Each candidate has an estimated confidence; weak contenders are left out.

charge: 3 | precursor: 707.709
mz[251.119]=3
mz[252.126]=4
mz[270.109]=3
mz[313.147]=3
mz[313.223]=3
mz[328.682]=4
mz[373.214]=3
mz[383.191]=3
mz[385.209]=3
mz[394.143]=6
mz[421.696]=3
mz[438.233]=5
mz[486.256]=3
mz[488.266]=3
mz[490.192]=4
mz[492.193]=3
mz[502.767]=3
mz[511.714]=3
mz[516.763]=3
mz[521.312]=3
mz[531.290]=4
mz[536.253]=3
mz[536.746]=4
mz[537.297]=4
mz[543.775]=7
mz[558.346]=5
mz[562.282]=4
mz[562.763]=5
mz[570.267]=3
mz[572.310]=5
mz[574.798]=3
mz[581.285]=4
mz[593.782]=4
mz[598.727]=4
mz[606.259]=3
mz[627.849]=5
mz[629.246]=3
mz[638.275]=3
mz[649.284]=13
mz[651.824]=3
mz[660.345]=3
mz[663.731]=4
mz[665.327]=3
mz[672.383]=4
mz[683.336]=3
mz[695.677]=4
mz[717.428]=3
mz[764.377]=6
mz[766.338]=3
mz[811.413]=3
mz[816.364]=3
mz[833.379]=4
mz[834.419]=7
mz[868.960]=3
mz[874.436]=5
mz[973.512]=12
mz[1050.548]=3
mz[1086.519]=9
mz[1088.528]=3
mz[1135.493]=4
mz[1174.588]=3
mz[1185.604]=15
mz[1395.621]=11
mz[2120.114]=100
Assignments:
ion	m/z
y3	373.214
b7 2+	383.191
b4	385.209
b10-NH3 2+	516.763
y5	558.346
y11 2+	572.310
b11 2+	574.798
b6-H2O	660.345
y6	672.383
y16 2+	868.960
y8	874.436
y9	973.512
Assignment: EAALH[Carbamidomethyl]VSNVAVVDSNGKPTR [low]

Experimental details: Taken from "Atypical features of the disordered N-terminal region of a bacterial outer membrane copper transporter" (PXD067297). Sample from Caulobacter vibrioides NA1000. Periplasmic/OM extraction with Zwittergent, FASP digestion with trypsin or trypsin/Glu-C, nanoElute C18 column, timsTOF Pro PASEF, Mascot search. Experimental condition: strain: NA1000; medium: PYE. Enzyme: trypsin. Spectra were acquired on timsTOF Pro.